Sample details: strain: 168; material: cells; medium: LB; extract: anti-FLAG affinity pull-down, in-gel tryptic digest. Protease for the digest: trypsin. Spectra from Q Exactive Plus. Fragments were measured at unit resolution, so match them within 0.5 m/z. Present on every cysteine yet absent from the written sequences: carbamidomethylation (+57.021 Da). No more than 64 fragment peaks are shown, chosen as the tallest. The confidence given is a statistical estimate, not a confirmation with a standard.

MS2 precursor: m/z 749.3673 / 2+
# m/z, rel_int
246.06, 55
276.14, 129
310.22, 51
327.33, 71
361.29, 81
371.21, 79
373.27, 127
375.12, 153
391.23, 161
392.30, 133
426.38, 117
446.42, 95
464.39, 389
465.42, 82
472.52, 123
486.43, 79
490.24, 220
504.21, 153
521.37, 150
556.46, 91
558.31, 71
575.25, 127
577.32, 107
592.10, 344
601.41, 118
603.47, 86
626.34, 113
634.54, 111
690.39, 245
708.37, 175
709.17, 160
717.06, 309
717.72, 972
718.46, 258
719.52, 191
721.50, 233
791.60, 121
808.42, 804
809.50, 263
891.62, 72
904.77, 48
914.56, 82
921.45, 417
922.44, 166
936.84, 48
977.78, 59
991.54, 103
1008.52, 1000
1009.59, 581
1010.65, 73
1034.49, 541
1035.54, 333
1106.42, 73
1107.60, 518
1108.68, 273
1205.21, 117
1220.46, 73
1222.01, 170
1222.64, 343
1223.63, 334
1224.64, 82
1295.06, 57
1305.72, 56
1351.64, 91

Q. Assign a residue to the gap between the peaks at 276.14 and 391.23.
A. They sit 115.09 apart, and that matches aspartate (D) (residue mass 115.03).

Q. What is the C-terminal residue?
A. K, lysine.

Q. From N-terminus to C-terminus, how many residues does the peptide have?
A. The peptide is 13 residues long.

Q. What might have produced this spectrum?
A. M(ox)KDVSISSLENMK
Estimated confidence: 99%
Alternatives: n/a

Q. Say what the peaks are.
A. 521.37 -> y4, 721.50 -> y6, 361.29 -> y6²⁺, 808.42 -> y7, 921.45 -> y8, 1008.52 -> y9, 1107.60 -> y10, 1222.64 -> y11, 276.14 -> b2, 391.23 -> b3, 490.24 -> b4, 577.32 -> b5, 690.39 -> b6, 1106.42 -> b10, 1351.64 -> b12, 375.12 -> y3-NH3, 504.21 -> y4-NH3, 991.54 -> y9-NH3, 373.27 -> b3-H2O, 809.50 -> y7 13C, 922.44 -> y8 13C, 1009.59 -> y9 13C, 1108.68 -> y10 13C

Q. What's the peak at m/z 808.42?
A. Identity of m/z 808.42: y7 - the last 7 residues (SSLENMK), charge 1+.